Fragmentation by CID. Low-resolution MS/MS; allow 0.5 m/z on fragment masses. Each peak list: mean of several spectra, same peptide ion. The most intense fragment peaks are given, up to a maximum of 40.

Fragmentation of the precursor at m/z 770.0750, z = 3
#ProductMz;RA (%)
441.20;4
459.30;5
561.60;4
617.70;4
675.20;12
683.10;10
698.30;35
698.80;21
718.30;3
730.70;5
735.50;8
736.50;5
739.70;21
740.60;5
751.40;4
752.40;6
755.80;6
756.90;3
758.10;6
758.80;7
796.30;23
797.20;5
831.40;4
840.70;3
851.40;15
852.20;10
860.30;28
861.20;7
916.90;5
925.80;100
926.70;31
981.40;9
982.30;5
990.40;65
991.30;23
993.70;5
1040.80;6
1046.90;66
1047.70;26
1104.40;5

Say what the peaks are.
735.50 y6, 993.70 y8, 561.60 y9++, 675.20 y11++, 739.70 y12++, 796.30 y13++, 860.30 y14++, 925.80 y15++, 990.40 y16++, 1046.90 y17++, 698.30 y17+++, 459.30 b4, 718.30 b6, 831.40 b7, 441.20 b4-H2O, 851.40 y14-H2O++ or y14-NH3++, 981.40 y16-H2O++ or y16-NH3++

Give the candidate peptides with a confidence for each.
TDLEMQIENLKEELAYLKK - 99%

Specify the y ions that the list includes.
y6, y8, y9, y11, y12, y13, y14, y15, y16 and y17.